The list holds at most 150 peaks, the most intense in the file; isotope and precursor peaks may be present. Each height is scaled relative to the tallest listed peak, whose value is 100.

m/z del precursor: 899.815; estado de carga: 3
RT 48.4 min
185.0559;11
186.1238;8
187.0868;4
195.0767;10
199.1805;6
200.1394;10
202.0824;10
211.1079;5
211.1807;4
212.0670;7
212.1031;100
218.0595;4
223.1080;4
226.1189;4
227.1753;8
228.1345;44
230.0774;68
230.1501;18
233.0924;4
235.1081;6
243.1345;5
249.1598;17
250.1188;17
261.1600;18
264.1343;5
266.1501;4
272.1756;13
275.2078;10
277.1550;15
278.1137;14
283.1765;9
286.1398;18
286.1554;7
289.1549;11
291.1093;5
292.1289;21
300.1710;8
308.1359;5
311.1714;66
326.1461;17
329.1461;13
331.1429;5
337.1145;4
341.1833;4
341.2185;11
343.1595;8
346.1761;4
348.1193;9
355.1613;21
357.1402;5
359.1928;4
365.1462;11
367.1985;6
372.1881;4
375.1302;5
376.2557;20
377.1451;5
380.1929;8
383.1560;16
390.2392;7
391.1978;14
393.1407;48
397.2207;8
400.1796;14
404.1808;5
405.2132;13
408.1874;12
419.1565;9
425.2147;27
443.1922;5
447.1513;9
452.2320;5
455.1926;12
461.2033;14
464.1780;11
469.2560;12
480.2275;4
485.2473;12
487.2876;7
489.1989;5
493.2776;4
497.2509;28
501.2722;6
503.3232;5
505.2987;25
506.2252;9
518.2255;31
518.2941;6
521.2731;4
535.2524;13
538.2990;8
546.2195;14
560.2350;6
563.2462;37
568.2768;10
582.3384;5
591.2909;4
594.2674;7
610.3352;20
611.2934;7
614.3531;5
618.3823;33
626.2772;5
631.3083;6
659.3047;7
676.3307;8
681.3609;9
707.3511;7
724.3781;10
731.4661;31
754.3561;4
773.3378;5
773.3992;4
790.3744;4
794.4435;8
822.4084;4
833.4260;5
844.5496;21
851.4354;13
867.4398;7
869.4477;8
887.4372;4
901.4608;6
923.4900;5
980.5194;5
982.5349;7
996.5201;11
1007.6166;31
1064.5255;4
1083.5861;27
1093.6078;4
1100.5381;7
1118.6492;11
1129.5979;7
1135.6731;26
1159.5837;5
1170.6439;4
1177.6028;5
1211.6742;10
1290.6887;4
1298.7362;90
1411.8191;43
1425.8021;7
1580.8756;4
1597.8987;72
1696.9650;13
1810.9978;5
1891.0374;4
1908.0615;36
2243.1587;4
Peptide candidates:
1. AVDNYINPNVWIYQYLLLETKK (confident, 99%)
Molecular formula: C128H193N29O35
Calculated mass: 2696.4214 Da
Bonds covered: 18 of 21
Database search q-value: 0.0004
Organism: Plasmodium falciparum
Stretches of unproven order: A1-D3
Labelled peaks: y10 1298.7362, y12 1597.8987, internal PNV 311.1714, internal DNY 393.1407, y11 1411.8191, b5 563.2462, y15 1908.0615, y5 618.3823, y6 731.4661, y8 1007.6166, internal PNVW 497.2509, internal NPNV 425.2147, y9 1135.6731, y4 505.2987, y7 844.5496, internal PNVWI 610.3352, y3 376.2557, b3 286.1398, internal NPN 326.1461, b4-NH3 383.1560, internal NYI 391.1978, b5-NH3 546.2195, b4 400.1796, internal VDN 329.1461, internal IYQ 405.2132, y13 1696.9650, a5 535.2524, internal YQY 455.1926, y9-NH3 1118.6492, y2 275.2078, internal IYQY 568.2768, internal DNYI 506.2252, b6 676.3307, internal YLL 390.2392, b6-NH3 659.3047, y4-H2O 487.2876, b10 1100.5381, internal QYLL 518.2941, y14 1810.9978, internal YLLL 503.3232, internal ETK-H2O 341.1833, b7 790.3744, a4 372.1881, internal ETK 359.1928, internal WIYQ 591.2909, y12-NH3 1580.8756, internal PNVWIY 773.3992, y15-NH3 1891.0374

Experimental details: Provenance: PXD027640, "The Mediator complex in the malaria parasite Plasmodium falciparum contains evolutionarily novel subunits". Species of origin: Plasmodium falciparum 3D7. Conditions of this sample: strain: 3D7; genotype: PfMed31 HA-tagged; treatment: bait: PfMed31-HA. Proteolysis: trypsin. Spectra were acquired on Q Exactive.